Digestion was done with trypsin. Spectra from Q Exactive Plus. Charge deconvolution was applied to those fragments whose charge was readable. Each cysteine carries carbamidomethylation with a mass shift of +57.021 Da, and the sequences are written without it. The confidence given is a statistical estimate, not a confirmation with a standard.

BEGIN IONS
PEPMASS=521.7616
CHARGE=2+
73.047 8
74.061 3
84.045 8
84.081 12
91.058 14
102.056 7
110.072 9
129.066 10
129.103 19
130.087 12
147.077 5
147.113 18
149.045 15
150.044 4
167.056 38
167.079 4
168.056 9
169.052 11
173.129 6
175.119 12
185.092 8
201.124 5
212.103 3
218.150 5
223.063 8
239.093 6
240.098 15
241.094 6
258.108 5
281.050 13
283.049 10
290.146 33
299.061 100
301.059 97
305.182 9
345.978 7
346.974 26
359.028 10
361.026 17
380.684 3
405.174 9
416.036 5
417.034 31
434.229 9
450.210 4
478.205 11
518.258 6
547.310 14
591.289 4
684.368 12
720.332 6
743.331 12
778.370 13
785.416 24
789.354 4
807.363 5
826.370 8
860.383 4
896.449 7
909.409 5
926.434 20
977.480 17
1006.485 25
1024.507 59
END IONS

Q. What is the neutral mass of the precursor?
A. Using (m/z − 1.00728) × 2, the mass is 1041.509 Da.

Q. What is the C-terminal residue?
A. K, lysine.

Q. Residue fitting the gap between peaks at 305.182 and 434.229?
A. Subtraction gives 129.047, which matches the residue mass of glutamate (E) (129.043).

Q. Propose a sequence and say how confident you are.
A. EQTHLESAK, probability 99%

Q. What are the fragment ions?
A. 74.061: imm T, 84.045: imm E-H2O, 84.081: imm K-NH3, 102.056: a1, 110.072: imm H, 129.103: y1-H2O, 130.087: y1-NH3, 147.113: y1, 201.124: y2-NH3, 218.150: y2, 240.098: b2-H2O, 258.108: b2, 305.182: y3, 434.229: y4, 478.205: b4-H2O, 547.310: y5, 591.289: b5-H2O, 684.368: y6, 720.332: b6-H2O, 785.416: y7, 807.363: b7-H2O, 896.449: y8-NH3

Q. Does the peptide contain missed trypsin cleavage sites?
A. It has none.

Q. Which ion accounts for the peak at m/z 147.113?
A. That peak, m/z 147.113, is y1: the last residue (K), charge 1+.

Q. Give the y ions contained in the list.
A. y1, y2, y3, y4, y5, y6 and y7.